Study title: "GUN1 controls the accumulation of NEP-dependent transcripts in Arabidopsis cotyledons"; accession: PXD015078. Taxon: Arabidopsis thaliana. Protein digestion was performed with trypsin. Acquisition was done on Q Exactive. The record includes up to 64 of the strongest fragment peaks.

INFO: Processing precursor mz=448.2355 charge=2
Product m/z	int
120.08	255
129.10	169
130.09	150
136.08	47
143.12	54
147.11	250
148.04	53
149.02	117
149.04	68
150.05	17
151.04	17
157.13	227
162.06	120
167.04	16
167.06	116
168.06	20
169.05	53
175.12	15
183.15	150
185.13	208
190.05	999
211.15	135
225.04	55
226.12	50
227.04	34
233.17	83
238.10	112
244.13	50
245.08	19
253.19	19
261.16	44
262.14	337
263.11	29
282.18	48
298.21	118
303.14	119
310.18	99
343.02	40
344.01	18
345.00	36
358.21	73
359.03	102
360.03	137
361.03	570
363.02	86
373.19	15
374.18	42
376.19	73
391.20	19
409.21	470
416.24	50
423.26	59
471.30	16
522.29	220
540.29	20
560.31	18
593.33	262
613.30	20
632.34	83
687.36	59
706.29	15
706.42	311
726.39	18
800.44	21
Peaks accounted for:
- y1 +K, 147.11
- y2 +D, 262.14
- y3 +F, 409.21
- y4 +I, 522.29
- y5 +A, 593.33
- y6 +L, 706.42
- b1 +(ac)-M(ox), 190.05
- b2 +L, 303.14
- b3 +A, 374.18
- y1-H2O, 129.10
- y1-NH3, 130.09
- y2-H2O, 244.13
- y3-H2O, 391.20
- b3-CH4SO, 310.18
- b4-CH4SO, 423.26
- a1, 162.06
- parent-CH4SO 2+, 416.24
- internal LA-CO, 157.13
- internal LA, 185.13
- internal IF-CO, 233.17
- internal IF, 261.16
- internal LAI, 298.21
- internal IFD, 376.19
- Imm-F, 120.08
Sequences that fit: {"(ac)-M(ox)LAIFDK": "99%"}
Modifications: acetylation on the N-terminus and oxidation on M1
Molecular formula: C41H66N8O12S
Calculated mass: 894.4521 Da
Share of listed intensity explained: 65%
From protein: Aluminum induced protein with YGL and LRDR motifs (At3g22850, Q9LIL3)
Protein positions: 1-7